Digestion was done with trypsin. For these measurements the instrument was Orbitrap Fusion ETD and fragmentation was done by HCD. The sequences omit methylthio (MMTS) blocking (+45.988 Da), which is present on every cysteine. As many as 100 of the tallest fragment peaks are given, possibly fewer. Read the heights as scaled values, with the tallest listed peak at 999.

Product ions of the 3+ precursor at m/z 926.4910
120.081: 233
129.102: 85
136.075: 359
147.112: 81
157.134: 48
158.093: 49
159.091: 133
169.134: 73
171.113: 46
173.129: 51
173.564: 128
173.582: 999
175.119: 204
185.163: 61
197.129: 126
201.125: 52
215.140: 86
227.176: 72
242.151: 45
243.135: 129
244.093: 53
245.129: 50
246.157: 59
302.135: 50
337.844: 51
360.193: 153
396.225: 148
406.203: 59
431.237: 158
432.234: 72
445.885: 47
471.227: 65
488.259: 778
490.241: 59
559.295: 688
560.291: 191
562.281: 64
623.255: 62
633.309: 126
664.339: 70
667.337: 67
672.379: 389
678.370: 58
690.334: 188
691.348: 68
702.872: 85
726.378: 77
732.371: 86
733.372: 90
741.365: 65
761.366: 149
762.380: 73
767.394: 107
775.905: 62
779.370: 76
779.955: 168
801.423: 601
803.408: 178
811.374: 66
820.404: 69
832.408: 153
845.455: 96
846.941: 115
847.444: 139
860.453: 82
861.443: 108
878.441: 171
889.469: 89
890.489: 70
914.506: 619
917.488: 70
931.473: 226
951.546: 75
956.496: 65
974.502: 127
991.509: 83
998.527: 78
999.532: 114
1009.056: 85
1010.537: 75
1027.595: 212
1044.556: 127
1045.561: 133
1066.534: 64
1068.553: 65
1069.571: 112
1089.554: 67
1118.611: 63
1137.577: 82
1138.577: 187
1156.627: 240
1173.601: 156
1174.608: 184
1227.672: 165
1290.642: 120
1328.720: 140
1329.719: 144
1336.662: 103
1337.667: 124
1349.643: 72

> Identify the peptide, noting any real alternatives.
AGAPVYMAAVLEYLTAEILELAGNAAR
Match confidence: 0.99

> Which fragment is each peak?
136.075: immonium Y; 158.093: y1-17; 169.134: PV-28 internal; 171.113: AV internal; 175.119: y1; 197.129: PV internal; 215.140: LT internal; 227.176: IL internal; 242.151: AAV internal; 243.135: LE internal; 246.157: y2; 302.135: TAE internal; 360.193: PVY internal; 396.225: b5; 431.237: y4; 471.227: y5-17; 488.259: y5; 633.309: PVYMAA internal; 672.379: y7; 690.334: b7; 733.372: a8; 761.366: b8; 801.423: y8; 832.408: b9; 914.506: y9; 931.473: b10; 1009.056: y19(2+); 1027.595: y10; 1044.556: b11; 1045.561: b11+i; 1156.627: y11; 1173.601: b12; 1174.608: b12+i; 1227.672: y12; 1328.720: y13; 1329.719: y13+i; 1336.662: b13; 1337.667: b13+i

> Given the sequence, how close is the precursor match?
Theory gives m/z 926.4896; the error is then +1.5 ppm.

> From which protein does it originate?
Histone H2A type 2-A (Hist2h2aa1, Q6GSS7), residues 46 to 72 (other genes whose proteins hold it: 2).

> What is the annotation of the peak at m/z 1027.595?
m/z 1027.595 is assigned as y10, that is, the last 10 residues (ILELAGNAAR), charge 1+.

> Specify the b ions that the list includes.
b5, b7, b8, b9, b10, b11, b12 and b13.